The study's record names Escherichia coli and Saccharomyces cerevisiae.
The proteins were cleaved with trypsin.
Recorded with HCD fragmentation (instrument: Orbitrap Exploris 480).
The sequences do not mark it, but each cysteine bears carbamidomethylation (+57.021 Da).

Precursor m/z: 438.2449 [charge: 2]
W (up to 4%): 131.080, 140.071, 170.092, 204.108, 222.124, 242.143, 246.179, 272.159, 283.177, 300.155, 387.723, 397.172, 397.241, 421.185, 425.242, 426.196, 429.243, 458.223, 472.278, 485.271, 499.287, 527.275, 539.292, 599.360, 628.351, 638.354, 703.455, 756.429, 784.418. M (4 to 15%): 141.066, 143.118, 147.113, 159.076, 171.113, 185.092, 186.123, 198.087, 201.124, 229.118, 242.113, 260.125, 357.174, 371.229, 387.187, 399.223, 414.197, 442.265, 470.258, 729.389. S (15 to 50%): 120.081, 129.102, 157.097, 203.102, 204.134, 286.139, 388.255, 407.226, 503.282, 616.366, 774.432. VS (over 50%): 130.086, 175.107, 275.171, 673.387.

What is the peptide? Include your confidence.
TTGIDIAGK (0.99)

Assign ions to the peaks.
y1-H2O 129.10
y1-NH3 130.09
int(TG-CO) 131.08
int(TG-H2O) 141.07
int(GI-CO) 143.12
y1 147.11
int(TG) 159.08
int(GI) 171.11
a2 175.11
b2-H2O 185.09
y2-H2O 186.12
int(ID-CO) 201.12
b2 203.10
y2 204.13
int(ID) 229.12
b3-H2O 242.11
b3 260.13
int(TGI) 272.16
y3 275.17
int(GID) 286.14
int(DIA) 300.16
int(DIAG) 357.17
y4-NH3 371.23
int(TGID) 387.19
y8 2+ 387.72
y4 388.26
int(GIDI) 399.22
parent-H2O 2+ 429.24
y5-H2O 485.27
y5 503.28
y6 616.37
y7 673.39
y8-H2O 756.43
y8 774.43

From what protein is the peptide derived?
Ribosomal protein bS6--L-glutamate ligase (rimK, P0C0U5, Escherichia coli), residues 273 to 281.

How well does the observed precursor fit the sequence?
The theoretical value, m/z 438.2453, yields a relative error of -0.9 ppm.

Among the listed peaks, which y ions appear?
y1, y2, y3, y4, y5, y6, y7 and y8.